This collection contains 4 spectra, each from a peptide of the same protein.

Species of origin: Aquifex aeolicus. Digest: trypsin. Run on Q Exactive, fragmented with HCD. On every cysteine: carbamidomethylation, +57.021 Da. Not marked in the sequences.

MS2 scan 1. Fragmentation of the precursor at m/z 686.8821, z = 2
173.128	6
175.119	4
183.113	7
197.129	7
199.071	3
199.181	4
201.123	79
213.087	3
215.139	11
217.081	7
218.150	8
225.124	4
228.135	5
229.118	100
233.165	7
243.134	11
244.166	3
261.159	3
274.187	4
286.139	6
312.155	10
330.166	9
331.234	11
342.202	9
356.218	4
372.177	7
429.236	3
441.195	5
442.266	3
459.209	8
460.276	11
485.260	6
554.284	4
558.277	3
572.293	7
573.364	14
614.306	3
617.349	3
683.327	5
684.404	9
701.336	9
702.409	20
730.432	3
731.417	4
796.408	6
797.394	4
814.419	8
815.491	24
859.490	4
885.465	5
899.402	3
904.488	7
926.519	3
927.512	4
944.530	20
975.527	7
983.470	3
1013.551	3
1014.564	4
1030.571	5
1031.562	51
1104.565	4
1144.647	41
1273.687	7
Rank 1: VELSEIELELAK
Match confidence: confident
Fragment matches: 229.12 b2; 201.12 a2; 1031.56 y9; 1144.65 y10; 815.49 y7; 702.41 y6; 944.53 y8; 573.36 y5; 243.13 int EL; 460.28 y4; 331.23 y3; 215.14 int EL-CO; 312.16 int ELS-H2O; 342.20 b3; 330.17 int ELS; 218.15 y2; 459.21 int ELSE; 217.08 int SE; 1273.69 y11; 372.18 int EIE; 485.26 int EIEL; 225.12 int EL-H2O; 356.22 int IEL; 442.27 y4-H2O; 926.52 y8-H2O; 1013.55 y9-H2O; 429.24 b4; 558.28 b5; 199.07 int SE-H2O

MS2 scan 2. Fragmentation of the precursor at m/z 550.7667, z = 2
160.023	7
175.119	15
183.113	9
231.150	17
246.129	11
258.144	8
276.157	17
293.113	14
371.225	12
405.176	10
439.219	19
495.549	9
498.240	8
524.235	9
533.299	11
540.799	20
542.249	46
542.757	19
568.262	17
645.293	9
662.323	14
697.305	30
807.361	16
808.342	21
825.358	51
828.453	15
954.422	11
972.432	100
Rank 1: KFQEEYEK
Match confidence: confident
Fragment matches: 972.43 y7; 825.36 y6; 542.25 precursor-NH3++; 697.31 y5; 439.22 y3; 276.16 y2; 568.26 y4; 807.36 b6-H2O; 293.11 int EY; 954.42 b7; 405.18 int FQE; 645.29 b5-NH3; 258.14 y2-H2O

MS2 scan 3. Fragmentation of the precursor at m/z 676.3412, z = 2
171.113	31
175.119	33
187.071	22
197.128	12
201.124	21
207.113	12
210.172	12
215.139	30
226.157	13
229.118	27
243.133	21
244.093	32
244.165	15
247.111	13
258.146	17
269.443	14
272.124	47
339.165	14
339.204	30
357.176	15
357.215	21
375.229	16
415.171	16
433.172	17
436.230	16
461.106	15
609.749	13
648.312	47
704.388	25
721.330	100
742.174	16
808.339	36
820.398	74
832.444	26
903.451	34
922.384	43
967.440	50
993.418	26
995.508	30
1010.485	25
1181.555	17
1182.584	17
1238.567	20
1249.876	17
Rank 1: LGGEYQSLEVEK
Match confidence: confident
Fragment matches: 244.09 int GGE; 171.11 b2; 995.51 y8; 832.44 y7; 704.39 y6; 357.22 y3-H2O; 1238.57 y11; 258.15 y2-H2O; 1181.56 y10; 375.23 y3; 357.18 b4; 339.17 b4-H2O

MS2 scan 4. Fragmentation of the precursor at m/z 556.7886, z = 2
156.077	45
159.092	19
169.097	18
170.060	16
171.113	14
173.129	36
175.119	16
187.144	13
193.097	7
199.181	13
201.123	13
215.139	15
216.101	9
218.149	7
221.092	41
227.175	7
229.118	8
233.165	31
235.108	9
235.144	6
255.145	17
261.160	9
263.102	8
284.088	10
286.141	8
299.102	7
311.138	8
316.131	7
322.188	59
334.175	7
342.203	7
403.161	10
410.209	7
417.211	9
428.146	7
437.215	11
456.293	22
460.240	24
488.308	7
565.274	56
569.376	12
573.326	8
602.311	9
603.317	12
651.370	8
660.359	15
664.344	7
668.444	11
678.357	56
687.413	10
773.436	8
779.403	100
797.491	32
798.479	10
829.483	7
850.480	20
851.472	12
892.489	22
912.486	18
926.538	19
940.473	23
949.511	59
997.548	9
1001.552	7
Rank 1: YGLTLQDFR
Match confidence: confident
Fragment matches: 779.40 y6; 322.19 y2; 949.51 y8; 678.36 y5; 565.27 y4; 221.09 b2; 892.49 y7; 175.12 y1; 215.14 int LT; 171.11 int GL; 187.14 int LT-CO; 437.22 y3; 417.21 b4-H2O; 235.11 int DF-CO; 263.10 int DF; 193.10 a2; 334.18 b3
Probably mixed in: WEEVIPALR, 2+, precursor 556.81. Ions: 316.13 b2; 456.29 y4; 569.38 y5; 668.44 y6; 797.49 y7

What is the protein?
SurA N-terminal domain-containing protein (aq_1694, O67599).

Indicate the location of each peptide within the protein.
YGLTLQDFR (65-73), VELSEIELELAK (94-105), LGGEYQSLEVEK (148-159), KFQEEYEK (215-222).

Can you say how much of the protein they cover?
The coverage comes to 41 of 237 residues, or 17%.